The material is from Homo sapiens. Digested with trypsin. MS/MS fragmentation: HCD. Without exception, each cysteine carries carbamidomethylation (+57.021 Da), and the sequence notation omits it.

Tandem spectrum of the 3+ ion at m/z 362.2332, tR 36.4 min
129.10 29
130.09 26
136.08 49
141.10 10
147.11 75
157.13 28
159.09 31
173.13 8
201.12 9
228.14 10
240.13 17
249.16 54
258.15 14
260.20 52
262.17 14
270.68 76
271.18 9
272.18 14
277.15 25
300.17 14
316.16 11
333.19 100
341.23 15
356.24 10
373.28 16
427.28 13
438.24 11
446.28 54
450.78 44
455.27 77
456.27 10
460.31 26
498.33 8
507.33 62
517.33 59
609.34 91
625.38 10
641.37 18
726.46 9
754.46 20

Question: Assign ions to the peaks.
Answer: 147.11 y1 +K, 260.20 y2 +L, 373.28 y3 +L, 460.31 y4 +S, 517.33 y5 +G, 450.78 y8++ +RNL, 507.33 y9++ +L, 341.23 b3 +ALR, 455.27 b4 +N, 228.14 b4++, 625.38 b6 +LG, 129.10 y1-H2O, 130.09 y1-NH3, 498.33 y9-H2O++, 438.24 b4-NH3, 157.13 a2, 427.28 a4, 173.13 int SL-CO, 201.12 int SL, 240.13 int LGS-H2O, 258.15 int LGS

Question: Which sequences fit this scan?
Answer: ALRNLGSLLK
Certainty: very high, 99%